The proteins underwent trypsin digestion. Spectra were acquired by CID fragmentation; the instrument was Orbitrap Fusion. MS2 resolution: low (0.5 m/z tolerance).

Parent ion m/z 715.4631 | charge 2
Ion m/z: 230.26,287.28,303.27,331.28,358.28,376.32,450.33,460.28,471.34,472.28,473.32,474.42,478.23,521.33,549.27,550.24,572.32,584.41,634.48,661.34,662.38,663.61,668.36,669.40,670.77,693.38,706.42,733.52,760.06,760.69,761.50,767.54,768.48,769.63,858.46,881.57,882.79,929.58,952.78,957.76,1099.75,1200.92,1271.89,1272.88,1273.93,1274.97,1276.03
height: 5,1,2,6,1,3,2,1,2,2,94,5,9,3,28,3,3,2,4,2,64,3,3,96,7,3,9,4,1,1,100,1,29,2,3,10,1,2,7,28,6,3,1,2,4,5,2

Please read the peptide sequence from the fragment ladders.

Since the precursor at m/z 715.4631 has charge 2+, its neutral mass is 1428.912 Da.

The y series is read from the C-terminus and starts from water plus a proton (19.018):
y1 376.32: +357.30 = K(+229.16)
y2 473.32: +97.00 = P
y3 572.32: +99.00 = V
y4 669.40: +97.08 = P
y5 768.48: +99.08 = V
y6 881.57: +113.09 = L/I
y8 1099.75: +218.18 = a mass that would fit A + F, or A + M(+15.99), or M + S
Final y -> MH+: 330.17 = T with the terminal +229.16

Beginning at a proton (1.007), read the b ions from the N-terminus:
b1 331.28: +330.27 = T with the terminal +229.16
b2 478.23: +146.95 = F
b3 549.27: +71.04 = A
b4 662.38: +113.11 = L/I
b5 761.50: +99.12 = V
b6 858.46: +96.96 = P
b7 957.76: +99.30 = V
MH+ minus water minus the last b ion: 454.15 = a mass that would fit K(+229.16) + P

The matched peptide reads (+229.16)-TFAIVPVPK(+229.16) and has a calculated mass of 1428.911 Da. These steps cannot tell L from I.

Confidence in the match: very strong
Ions assigned: 331.28: b1 | 358.28: y1-H2O | 376.32: y1 | 460.28: b2-H2O | 473.32: y2 | 474.42: y2 M+1 | 478.23: b2 | 521.33: a3 | 549.27: b3 | 550.24: b3 M+1 | 572.32: y3 | 634.48: a4 | 662.38: b4 | 669.40: y4 | 706.42: prec-H2O^2 | 733.52: a5 | 761.50: b5 | 768.48: y5 | 769.63: y5 M+1 | 858.46: b6 | 881.57: y6 | 957.76: b7 | 1099.75: y8